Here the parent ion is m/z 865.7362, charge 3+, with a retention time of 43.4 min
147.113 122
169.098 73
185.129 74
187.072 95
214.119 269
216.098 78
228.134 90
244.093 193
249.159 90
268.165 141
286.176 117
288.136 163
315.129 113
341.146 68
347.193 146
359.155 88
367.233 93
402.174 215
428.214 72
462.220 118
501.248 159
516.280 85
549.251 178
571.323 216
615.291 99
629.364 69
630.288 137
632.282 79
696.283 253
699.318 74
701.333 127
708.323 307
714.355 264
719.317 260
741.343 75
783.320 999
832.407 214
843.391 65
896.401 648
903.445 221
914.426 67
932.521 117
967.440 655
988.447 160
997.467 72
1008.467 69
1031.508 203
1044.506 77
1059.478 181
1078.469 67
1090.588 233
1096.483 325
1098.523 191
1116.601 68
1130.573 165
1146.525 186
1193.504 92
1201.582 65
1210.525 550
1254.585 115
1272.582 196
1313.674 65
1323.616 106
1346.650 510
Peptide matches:
* VNPW(+3.99)NVEATGEALNEALSM(+15.99)SDAEK: 85%
Formula: C108H171N29O43S; Monoisotopic mass: 2594.1806 Da; Share of listed intensity explained: 68%; Observed mass: 2594.187 Da; Order not fixed by the main ion series: V1-N2, P3-W4, T9-A12, A22-E23
Assignments: {"y7": 783.320, "y9": 967.440, "y8": 896.401, "y11": 1210.525, "y10": 1096.483, "b2": 214.119, "b6": 714.355, "y7-CH4SO": 719.317, "y6": 696.283, "y9-CH4SO": 903.445, "NPW(+3.99) internal": 402.174, "y8-CH4SO": 832.407, "b12": 1272.582, "NE internal": 244.093, "y11-CH4SO": 1146.525, "y5": 549.251, "PW(+3.99) internal": 288.136, "b4": 501.248, "y3": 347.193, "PW(+3.99)NVE internal": 630.288, "y1": 147.113, "y4": 462.220, "b12-H2O": 1254.585, "NEA internal": 315.129, "y12": 1323.616, "b5": 615.291, "GE internal": 187.072, "y11-NH3": 1193.504, "LN internal": 228.134, "EATG internal": 359.155, "NE-CO internal": 216.098, "AL internal": 185.129, "EALN internal": 428.214, "b9-H2O": 997.467, "y10-H2O": 1078.469, "b8": 914.426, "b7": 843.391}

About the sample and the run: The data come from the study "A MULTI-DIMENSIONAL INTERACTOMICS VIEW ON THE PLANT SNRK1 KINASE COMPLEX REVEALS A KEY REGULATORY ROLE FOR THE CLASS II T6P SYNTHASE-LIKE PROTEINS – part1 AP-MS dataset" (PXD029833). Source species: Arabidopsis thaliana. GSrhino tag affinity purification on IgG magnetic beads from total protein extracts (some with DSP cross-linking or digitonin, or TAP), on-bead or in-solution Trypsin/Lys-C digestion, label-free LC-MS/MS on LTQ Orbitrap Velos or Q Exactive. Proteins were proteolysed with trypsin.